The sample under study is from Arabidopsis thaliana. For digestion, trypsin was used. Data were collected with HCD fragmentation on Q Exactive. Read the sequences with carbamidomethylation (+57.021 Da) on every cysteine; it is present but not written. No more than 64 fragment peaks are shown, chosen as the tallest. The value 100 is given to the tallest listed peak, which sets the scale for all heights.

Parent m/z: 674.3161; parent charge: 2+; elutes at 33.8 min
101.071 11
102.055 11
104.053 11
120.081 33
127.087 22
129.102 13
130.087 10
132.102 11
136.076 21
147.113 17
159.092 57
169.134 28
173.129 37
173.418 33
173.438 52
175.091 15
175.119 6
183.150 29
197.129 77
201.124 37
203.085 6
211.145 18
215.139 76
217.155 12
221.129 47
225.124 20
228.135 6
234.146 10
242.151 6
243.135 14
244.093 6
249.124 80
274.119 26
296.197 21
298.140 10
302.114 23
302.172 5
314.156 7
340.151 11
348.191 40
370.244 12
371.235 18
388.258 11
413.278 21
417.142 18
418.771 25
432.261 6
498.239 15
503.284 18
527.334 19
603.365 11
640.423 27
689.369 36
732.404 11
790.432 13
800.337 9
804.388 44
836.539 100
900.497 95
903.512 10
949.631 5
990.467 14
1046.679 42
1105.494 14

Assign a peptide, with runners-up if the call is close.
ELDWDWDQLK
ID confidence: high, 99%

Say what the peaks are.
147.113: y1 | 388.258: y3 | 503.284: y4 | 689.369: y5 | 804.388: y6 | 990.467: y7 | 1105.494: y8 | 243.135: b2 | 129.102: y1-H2O | 130.087: y1-NH3 | 370.244: y3-H2O | 371.235: y3-NH3 | 225.124: b2-H2O | 340.151: b3-H2O | 102.055: a1 | 215.139: a2 | 417.142: int. DWD | 101.071: Imm-Q | 159.092: Imm-W

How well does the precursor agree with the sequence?
A theoretical m/z of 674.3144 puts the error at +2.5 ppm.